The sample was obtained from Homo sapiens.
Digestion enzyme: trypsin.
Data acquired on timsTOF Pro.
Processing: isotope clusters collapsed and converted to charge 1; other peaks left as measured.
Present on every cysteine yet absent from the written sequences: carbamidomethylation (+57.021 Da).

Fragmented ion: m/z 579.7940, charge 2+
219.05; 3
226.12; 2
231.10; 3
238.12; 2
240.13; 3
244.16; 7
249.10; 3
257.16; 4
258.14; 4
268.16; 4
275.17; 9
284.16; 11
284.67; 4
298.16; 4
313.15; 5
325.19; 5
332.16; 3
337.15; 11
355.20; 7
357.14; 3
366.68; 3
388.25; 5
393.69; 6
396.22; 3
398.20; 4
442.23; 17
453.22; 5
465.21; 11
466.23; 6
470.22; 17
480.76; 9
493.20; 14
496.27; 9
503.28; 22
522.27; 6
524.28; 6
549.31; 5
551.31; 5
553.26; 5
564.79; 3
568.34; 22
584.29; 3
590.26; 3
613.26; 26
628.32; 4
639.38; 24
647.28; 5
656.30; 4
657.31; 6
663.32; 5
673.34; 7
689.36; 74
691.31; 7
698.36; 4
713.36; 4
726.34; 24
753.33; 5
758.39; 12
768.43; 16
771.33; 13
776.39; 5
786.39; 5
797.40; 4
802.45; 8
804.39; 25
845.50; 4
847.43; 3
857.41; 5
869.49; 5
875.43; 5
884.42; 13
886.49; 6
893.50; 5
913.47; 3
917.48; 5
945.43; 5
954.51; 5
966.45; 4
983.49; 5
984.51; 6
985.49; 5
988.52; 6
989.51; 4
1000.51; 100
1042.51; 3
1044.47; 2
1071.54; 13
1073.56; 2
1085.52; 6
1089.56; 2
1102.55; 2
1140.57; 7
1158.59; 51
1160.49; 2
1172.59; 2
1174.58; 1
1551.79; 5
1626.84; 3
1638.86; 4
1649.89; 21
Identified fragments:
y8 1000.51
y5 689.36
y4 503.28
a5 442.23
b5 470.22
b8 884.42
b7 771.33
y9 1071.54
y2 275.17
y6 802.45
y8-NH3 983.49
y3 388.25
y2-H2O 257.16
b6 656.30
y2-NH3 258.14
b4 357.14
Matches:
- SAD[Dehydrated]TLWDIQK | 0.50
- SADT[Dehydrated]LWDIQK | 0.35
The peaks do not settle the modification site.